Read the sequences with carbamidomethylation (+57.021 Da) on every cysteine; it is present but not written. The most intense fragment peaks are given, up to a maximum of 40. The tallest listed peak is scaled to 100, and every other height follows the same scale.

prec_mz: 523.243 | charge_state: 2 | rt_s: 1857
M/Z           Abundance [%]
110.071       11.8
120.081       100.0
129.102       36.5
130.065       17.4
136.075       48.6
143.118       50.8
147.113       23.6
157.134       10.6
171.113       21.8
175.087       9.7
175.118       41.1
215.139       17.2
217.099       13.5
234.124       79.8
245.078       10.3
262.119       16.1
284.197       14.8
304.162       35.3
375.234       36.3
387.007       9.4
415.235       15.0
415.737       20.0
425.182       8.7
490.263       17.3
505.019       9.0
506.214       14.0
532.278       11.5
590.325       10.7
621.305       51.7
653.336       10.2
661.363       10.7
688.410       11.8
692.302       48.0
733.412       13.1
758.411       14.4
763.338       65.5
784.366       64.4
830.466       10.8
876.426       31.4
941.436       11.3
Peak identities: 120.08 imm(F), 234.12 a2, 784.37 y6, 621.31 y5, 136.08 imm(Y), 175.12 y1, 375.23 y3, 490.26 y4, 262.12 b2, 425.18 b3
Call: NFYMDLSR - confident, 99%
Modifications: none | Cleavages seen: 5 of 7 | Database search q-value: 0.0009 | Measured neutral mass: 1044.471 Da
Apparently also in the isolation window: GILACLDER (2+), giving 171.11 b2, 284.20 b3, 304.16 y2, 692.30 y5, 763.34 y6, 876.43 y7

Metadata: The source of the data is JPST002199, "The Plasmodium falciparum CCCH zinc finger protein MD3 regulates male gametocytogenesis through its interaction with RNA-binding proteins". The study asks how the CCCH zinc finger protein MD3 controls male gametocyte development in Plasmodium falciparum. Proximity labelling (BioID) of MD3 in gametocytes, followed by mass spectrometry of the biotinylated proteins, was used to map its interaction network. The sample: organism: Plasmodium falciparum. Cleaved with trypsin. Fragmented by HCD.